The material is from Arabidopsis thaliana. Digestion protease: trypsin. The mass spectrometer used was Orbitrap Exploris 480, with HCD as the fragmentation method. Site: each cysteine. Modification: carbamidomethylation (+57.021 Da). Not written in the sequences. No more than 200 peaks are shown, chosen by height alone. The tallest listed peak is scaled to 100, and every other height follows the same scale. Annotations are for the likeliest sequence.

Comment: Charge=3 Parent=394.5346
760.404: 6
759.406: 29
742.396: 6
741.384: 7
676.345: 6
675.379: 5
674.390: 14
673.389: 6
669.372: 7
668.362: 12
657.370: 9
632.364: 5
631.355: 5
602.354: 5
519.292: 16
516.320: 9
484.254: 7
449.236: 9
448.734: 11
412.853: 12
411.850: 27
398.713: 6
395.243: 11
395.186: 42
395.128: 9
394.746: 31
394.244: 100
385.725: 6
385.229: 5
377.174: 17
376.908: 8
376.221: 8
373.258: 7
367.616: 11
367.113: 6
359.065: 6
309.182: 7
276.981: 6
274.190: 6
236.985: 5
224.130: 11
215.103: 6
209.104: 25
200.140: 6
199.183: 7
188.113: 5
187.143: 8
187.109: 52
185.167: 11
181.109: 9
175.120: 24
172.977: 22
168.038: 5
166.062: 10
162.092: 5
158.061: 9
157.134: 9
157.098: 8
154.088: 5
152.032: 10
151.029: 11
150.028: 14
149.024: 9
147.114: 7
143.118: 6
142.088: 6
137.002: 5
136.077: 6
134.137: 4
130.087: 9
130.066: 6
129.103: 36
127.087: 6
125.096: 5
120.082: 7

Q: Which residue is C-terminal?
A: Arginine, R.

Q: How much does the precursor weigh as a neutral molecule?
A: It comes to 1180.582 Da, via (m/z − 1.00728) × 3.

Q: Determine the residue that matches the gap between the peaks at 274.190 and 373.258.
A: A residue mass of 99.068, that of valine (V), matches the observed gap of 99.068.

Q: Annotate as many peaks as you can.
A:
175.120: y1
187.109: a2
188.113: a2 iso1
215.103: b2
274.190: y2
373.258: y3
448.734: y7^2
449.236: y7^2 iso1
484.254: y8^2
759.406: y6
760.404: y6 iso1

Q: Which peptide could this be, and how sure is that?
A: DVAHQEEVVR, probability 0.99

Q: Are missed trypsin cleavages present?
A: No site was missed.